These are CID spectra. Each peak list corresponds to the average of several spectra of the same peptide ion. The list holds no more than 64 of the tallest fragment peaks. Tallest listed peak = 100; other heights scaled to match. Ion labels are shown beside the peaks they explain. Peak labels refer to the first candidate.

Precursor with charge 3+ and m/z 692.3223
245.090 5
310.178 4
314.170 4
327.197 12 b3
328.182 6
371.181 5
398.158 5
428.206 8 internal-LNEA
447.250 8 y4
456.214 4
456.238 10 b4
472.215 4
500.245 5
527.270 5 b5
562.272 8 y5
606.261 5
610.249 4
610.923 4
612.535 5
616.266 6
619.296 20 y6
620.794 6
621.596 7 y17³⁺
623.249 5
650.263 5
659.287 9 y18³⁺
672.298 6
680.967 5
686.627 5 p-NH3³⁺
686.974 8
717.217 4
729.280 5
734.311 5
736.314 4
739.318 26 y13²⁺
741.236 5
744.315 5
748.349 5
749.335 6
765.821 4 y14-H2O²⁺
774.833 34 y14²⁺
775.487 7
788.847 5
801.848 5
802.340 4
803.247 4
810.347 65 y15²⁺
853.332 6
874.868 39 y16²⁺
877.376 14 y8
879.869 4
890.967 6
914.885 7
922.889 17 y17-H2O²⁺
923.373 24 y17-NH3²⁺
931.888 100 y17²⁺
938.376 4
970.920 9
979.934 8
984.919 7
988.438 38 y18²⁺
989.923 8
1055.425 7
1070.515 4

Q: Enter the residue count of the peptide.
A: Residues: 19.

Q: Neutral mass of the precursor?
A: 2073.945 Da, i.e. (m/z − 1.00728) × 3.

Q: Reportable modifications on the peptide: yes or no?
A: None to report.

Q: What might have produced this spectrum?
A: VLNEAAGREEEEEGDAQTK - secure